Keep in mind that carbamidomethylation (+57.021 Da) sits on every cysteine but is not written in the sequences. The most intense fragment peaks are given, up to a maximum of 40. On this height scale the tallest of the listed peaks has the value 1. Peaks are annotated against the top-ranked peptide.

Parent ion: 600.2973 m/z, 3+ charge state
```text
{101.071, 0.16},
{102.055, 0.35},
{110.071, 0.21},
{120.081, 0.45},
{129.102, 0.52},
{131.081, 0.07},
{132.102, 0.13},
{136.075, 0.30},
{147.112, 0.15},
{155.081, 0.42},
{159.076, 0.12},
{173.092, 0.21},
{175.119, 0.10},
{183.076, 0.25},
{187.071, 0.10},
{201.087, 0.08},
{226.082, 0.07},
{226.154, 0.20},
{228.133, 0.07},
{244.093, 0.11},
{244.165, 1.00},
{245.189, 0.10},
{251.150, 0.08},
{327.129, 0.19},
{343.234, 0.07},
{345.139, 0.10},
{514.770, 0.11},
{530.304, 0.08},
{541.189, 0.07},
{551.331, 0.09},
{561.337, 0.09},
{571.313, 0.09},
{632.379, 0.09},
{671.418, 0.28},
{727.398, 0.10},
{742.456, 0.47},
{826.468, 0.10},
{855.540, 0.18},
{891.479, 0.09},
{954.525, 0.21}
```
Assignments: 147.11 [y1 +K], 244.17 [y2 +P], 343.23 [y3 +V], 561.34 [y5 +FA], 632.38 [y6 +A], 891.48 [y8 +CV], 514.77 [y9(2+) +H], 571.31 [y10(2+) +L], 201.09 [b2 +EA], 129.10 [y1-18], 226.15 [y2-18], 183.08 [b2-18], 541.19 [b5-18], 102.06 [a1], 173.09 [a2], 226.08 [int(EN-18)], 244.09 [int(EN)], 251.15 [int(LH)], 110.07 [imm(H)], 120.08 [imm(F)]
Call: EAENDVLHCVAFAVPK
Confidence in the match: 99%
PTMs: only the fixed ones
Bond coverage: 9 of 15
Protein: Alpha-2-macroglobulin (A2M, P01023)
Location: 78-93
Neutral mass: 1797.870 Da

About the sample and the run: In terms of species, the sample is from Homo sapiens. Sample details: material: ejaculated spermatozoa. Fragmentation = HCD.